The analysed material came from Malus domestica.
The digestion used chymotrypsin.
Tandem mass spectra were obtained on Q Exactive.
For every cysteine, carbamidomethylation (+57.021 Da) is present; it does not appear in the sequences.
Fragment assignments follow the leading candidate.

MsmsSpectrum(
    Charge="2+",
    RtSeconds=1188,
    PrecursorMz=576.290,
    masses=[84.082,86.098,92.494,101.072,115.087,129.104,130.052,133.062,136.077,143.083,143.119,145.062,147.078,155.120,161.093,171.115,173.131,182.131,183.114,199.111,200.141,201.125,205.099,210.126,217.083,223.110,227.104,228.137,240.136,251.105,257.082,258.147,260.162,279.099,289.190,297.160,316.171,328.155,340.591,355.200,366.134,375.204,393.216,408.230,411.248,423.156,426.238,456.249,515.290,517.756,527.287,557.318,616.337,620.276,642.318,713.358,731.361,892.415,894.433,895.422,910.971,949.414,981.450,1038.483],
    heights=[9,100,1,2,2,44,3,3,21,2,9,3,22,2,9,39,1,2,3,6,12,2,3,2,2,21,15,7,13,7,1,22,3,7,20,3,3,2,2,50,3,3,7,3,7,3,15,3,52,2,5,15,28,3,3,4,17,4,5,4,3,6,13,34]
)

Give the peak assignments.
* 161.093 = y2+ +AA
* 289.190 = y3+ +K
* 515.290 = y5+ +PE
* 616.337 = y6+ +T
* 731.361 = y7+ +D
* 894.433 = y8+ +Y
* 981.450 = y9+ +S
* 1038.483 = y10+ +G
* 171.115 = b2+ +LG
* 258.147 = b3+ +S
* 143.083 = y2-H2O+
* 713.358 = y7-H2O+
* 240.136 = b3-H2O+
* 143.119 = a2+
* 145.062 = int. GS
* 199.111 = int. TP
* 200.141 = int. KA
* 217.083 = int. DT
* 223.110 = int. SY-CO
* 227.104 = int. PE
* 251.105 = int. SY
* 279.099 = int. YD
* 328.155 = int. TPE
* 355.200 = int. PEK
* 366.134 = int. SYD
* 423.156 = int. GSYD
* 426.238 = int. PEKA
* 456.249 = int. TPEK
* 84.082 = imm(K-NH3)
* 86.098 = imm(L/I)
* 136.077 = imm(Y)

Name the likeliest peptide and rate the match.
LGSYDTPEKAA (99%)

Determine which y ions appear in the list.
y2, y3, y5, y6, y7, y8, y9 and y10.

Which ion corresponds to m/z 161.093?
At m/z 161.093 the ion is y2+, which denotes the last 2 residues (AA), charge 1+.

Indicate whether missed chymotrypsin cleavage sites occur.
missed=2; after L1 and Y4.

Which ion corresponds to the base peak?
m/z 86.098 is labelled imm(L/I), which refers to the immonium ion of leucine or isoleucine.